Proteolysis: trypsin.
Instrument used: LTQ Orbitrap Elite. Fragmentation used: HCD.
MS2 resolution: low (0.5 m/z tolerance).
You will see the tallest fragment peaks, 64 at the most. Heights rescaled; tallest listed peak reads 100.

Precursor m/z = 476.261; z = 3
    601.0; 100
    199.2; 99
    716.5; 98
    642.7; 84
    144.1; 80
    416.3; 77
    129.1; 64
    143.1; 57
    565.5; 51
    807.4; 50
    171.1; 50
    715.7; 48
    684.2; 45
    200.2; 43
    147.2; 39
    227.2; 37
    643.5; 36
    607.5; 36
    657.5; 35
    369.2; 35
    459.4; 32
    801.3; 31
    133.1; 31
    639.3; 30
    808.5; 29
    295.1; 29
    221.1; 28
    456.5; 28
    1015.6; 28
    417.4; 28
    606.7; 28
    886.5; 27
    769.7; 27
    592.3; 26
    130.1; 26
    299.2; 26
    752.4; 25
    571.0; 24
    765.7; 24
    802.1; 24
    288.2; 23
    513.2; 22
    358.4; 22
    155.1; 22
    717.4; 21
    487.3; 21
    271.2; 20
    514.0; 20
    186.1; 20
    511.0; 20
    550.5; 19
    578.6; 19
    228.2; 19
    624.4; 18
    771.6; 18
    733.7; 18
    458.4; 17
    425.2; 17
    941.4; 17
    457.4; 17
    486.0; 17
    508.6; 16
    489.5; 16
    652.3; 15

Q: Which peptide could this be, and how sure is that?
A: {"ILANEDFHNLIK": 0.99}

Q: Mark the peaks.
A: 601.0 (y10^2) | 199.2 (a2) | 129.1 (y1-18) | 565.5 (y9^2) | 147.2 (y1) | 227.2 (b2) | 657.5 (y11^2) | 1015.6 (y8) | 886.5 (y7) | 487.3 (y4) | 624.4 (y5) | 771.6 (y6) | 508.6 (y8^2)